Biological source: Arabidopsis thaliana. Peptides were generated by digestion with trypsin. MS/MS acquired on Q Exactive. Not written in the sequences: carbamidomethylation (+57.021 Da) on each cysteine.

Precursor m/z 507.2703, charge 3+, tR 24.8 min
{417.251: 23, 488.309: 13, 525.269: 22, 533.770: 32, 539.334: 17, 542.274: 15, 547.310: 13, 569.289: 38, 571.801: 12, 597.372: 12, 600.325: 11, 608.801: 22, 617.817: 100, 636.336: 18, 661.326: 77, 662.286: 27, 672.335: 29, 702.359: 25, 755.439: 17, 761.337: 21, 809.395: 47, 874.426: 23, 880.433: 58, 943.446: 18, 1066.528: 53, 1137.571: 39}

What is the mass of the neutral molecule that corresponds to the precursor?
Taking the proton mass 1.00728 off the m/z and then multiplying by 3 gives 1518.789 Da.

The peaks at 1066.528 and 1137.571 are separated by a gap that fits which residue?
A residue mass of 71.037, that of alanine (A), matches the observed gap of 71.043.

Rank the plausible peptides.
VVSPASVAHFSQYK (very high)

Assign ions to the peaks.
525.27 → y4
672.34 → y5
809.40 → y6
880.43 → y7
1066.53 → y9
533.77 → y9^2
1137.57 → y10
569.29 → y10^2
617.82 → y11^2
661.33 → y12^2
702.36 → y13-17^2